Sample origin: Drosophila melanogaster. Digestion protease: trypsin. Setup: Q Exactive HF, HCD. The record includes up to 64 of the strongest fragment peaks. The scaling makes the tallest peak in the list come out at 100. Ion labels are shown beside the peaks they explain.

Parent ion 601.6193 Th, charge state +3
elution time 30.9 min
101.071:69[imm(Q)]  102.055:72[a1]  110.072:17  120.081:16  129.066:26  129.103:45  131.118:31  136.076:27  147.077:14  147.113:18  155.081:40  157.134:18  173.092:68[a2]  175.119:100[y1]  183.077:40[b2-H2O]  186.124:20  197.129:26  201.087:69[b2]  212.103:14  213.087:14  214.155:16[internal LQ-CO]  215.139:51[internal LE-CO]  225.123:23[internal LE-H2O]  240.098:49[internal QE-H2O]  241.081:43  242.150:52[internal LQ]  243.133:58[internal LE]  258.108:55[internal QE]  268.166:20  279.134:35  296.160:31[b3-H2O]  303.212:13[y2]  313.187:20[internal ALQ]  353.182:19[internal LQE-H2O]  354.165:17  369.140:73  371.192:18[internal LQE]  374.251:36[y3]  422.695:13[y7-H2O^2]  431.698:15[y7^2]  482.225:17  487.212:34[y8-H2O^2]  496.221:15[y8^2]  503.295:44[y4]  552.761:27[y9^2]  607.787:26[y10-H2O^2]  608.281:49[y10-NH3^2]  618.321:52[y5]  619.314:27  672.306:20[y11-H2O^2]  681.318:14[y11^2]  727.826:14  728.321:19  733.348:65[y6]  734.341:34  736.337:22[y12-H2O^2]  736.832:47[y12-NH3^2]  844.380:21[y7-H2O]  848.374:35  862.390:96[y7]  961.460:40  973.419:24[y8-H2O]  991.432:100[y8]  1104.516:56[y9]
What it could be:
1. EALQEQLEEDDEAKR (confidence 99%)
Modifications: none; Molecular formula: C73H119N21O32; Calculated mass: 1801.8330 Da; Precursor mass error: +1.7 ppm; Backbone bonds with an ion: 11 of 14; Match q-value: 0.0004; Measured neutral mass: 1801.836 Da; Order not shown by the fragments: E1-A2, L3-Q4, E5-Q6